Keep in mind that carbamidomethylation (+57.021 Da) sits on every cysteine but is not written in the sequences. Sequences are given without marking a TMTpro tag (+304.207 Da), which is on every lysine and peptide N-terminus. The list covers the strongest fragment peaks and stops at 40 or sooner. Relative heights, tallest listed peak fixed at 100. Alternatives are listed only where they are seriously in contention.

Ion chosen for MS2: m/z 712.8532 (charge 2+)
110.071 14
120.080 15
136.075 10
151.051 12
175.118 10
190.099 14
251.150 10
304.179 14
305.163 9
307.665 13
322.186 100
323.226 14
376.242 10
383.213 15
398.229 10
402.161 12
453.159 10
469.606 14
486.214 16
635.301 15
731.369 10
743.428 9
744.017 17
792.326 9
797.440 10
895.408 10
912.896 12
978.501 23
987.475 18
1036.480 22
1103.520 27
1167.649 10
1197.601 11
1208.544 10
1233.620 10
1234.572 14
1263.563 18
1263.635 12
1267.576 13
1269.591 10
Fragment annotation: y1 175.118 | y2 322.186 | b6 1103.520 | y2-H2O 304.179 | y2-NH3 305.163 | immonium F 120.080 | immonium Y 136.075
Peptide call: EEYVYDFR
Confidence: 0.35
Next best: none in contention
Observed mass: 1423.692 Da

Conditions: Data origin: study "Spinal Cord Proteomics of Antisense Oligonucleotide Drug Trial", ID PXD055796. Biological source: Homo sapiens. Sample details: run type: fraction series; material: spinal cord tissue; extract: high-pH reversed-phase peptide fraction; fraction: 43. Proteins were proteolysed with trypsin. MS instrument: Orbitrap Astral | fragmentation: HCD.